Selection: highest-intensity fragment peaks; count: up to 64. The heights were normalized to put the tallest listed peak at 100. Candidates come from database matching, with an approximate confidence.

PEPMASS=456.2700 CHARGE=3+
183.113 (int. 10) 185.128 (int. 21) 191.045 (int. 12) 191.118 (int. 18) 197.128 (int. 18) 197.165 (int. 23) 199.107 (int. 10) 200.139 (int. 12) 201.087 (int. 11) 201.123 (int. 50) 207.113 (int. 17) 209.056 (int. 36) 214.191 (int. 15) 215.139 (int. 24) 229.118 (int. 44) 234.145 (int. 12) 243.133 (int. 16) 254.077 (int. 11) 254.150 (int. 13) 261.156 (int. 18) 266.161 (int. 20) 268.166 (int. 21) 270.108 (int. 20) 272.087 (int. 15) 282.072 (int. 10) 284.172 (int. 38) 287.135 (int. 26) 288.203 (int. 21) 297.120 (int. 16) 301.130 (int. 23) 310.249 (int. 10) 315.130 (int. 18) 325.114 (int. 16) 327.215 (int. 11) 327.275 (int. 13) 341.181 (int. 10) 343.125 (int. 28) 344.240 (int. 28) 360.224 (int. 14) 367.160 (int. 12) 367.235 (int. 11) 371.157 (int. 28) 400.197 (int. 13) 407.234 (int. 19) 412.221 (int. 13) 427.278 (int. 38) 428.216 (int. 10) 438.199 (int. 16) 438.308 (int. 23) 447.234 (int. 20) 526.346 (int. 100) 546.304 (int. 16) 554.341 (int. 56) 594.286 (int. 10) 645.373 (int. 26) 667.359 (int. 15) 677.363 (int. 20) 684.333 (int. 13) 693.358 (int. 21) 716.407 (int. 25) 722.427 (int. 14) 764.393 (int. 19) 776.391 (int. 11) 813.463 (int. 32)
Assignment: RLGQVPAVVYHK (0.99)
PTMs: none
Formula: C63H103N19O15
Explained intensity: 28%
Protein match: Large ribosomal subunit protein bL25 (rplY, Q8KCQ1)
Species: Chlorobaculum tepidum
Measured neutral mass: 1365.788 Da
Residues the ladder does not order: R1-G3, Q4-V5, H11-K12
Peak annotations: 284.172 y2, 447.234 y3, 546.304 y4, 645.373 y5, 716.407 y6, 813.463 y7, 407.234 y7++, 327.215 b3, 554.341 b5, 722.427 b7, 266.161 y2-H2O, 526.346 a5

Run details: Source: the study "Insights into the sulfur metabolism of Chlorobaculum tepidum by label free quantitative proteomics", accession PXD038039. Biological source: Chlorobaculum tepidum TLS. Sample conditions: material: whole cell lysate; time: 40 hours post incubation. Cleavage enzyme: trypsin. The method of fragmentation was HCD.